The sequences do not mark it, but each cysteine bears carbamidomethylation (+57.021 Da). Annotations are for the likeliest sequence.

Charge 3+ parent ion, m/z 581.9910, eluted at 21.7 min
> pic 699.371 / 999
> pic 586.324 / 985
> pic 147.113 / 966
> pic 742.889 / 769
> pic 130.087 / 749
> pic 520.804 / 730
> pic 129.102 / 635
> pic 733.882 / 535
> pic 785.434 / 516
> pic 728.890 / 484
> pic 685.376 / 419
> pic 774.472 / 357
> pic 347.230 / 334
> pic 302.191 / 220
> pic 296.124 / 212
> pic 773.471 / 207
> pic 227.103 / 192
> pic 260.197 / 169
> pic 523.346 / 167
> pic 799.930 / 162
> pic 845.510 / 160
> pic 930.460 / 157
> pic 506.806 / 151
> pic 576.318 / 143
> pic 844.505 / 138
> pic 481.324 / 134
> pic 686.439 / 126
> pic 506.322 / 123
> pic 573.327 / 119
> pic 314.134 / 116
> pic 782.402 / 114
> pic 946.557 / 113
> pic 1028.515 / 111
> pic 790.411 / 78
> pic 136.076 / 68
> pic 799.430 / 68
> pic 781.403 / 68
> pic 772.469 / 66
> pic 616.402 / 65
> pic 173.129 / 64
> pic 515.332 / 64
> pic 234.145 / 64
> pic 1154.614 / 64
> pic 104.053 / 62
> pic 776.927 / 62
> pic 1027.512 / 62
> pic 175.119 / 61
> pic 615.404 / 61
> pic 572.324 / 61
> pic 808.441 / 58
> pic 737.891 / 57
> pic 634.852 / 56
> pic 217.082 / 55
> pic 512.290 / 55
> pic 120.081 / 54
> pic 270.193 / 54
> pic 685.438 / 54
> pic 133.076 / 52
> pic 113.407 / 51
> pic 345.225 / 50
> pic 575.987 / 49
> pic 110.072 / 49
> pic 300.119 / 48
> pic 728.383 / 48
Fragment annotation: 147.113 y(1)+; 260.197 y(2)+; 347.230 y(3)+; 573.327 y(5)+; 930.460 y(8)+; 1027.512 y(9)+; 737.891 y(13)++; 270.193 b(2)+; 523.346 b(4)+; 520.804 b(9)++; 586.324 b(10)++; 634.852 b(11)++; 699.371 b(12)++; 742.889 b(13)++; 799.430 b(14)++; 129.102 y(1)-H2O+; 130.087 y(1)-NH3+; 728.890 y(13)-H2O++; 785.434 y(14)-H2O++; 175.119 b(3)-H2O++; 506.322 b(4)-NH3+; 302.191 b(5)-NH3++; 512.290 b(9)-NH3++; 1154.614 b(10)-NH3+; 733.882 b(13)-H2O++; 575.987 p-H2O+++; 576.318 p-NH3+++; 217.082 internal-ES; 227.103 internal-PE; 296.124 internal-PES-H2O; 314.134 internal-PES; 104.053 immonium M
Putative peptide: RLPRPPPPEMPESLK [0.99]
Modified residues: none
Molecular formula: C78H130N22O21S
Precursor error: +0.6 ppm
Bonds covered: 10 of 14
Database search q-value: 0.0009
From protein: Solute carrier family 25 member 3 (Slc25a3, Q8VEM8)
Protein positions: 336-350
Protein's organism: Mus musculus
Peptide ends: one end was not made by the enzyme
Order not shown by the fragments: R1-L2, P3-R4, P8-E9

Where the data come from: Taxon: Mus musculus. Biotinylated probe pulldowns from NIH3T3 cell lysates; on-bead reduction, alkylation and trypsin digestion; C18 stage-tip desalting; TMT6/TMT10 labelling or label-free; Orbitrap Eclipse with real-time search and Q Exactive HF. Sample conditions: strain: NIH3T3; material: cell lysate; extract: biotinylated 20(S)-hydroxycholesterol probe pulldown. Peptides were generated by digestion with trypsin. The fragments were produced by HCD.